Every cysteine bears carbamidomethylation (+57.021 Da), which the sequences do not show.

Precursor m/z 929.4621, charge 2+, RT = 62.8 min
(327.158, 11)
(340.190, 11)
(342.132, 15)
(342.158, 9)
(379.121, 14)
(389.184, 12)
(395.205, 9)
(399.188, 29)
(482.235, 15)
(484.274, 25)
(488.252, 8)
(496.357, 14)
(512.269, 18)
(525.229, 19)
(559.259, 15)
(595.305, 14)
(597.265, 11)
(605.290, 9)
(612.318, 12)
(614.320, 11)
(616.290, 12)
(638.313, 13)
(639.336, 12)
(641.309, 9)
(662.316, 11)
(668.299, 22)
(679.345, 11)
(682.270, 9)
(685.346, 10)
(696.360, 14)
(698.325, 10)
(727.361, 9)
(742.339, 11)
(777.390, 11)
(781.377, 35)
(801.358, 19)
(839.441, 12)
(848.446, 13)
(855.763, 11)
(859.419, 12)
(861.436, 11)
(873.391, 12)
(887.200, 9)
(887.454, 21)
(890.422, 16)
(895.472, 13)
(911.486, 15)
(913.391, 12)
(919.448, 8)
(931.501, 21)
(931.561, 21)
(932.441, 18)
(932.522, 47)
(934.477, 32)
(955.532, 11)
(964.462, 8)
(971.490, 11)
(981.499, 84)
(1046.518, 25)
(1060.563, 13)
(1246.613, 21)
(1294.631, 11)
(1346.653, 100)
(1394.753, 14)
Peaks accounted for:
* 395.205 = y3
* 399.188 = b4
* 482.235 = y4
* 484.274 = a5
* 512.269 = b5
* 595.305 = b6-18
* 597.265 = y5
* 668.299 = y6
* 696.360 = b7-18
* 781.377 = y7
* 859.419 = b8-18
* 964.462 = b9
* 981.499 = y9
* 1346.653 = y12
Proposed sequence: (+42.01)-LADGITTYSIIADSYGR, strong, 85%
Modified residues: acetylation on the N-terminus
Elemental formula: C82H128N20O29
Bonds covered: 9 of 16
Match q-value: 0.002
Order not shown by the fragments: L1-G4, T6-Y8, Y15-R17

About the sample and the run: The biological material was derived from Arabidopsis thaliana. The sample: extract: IgG bead affinity purification, in-gel tryptic digest. The digest was prepared with trypsin. Run on maXis.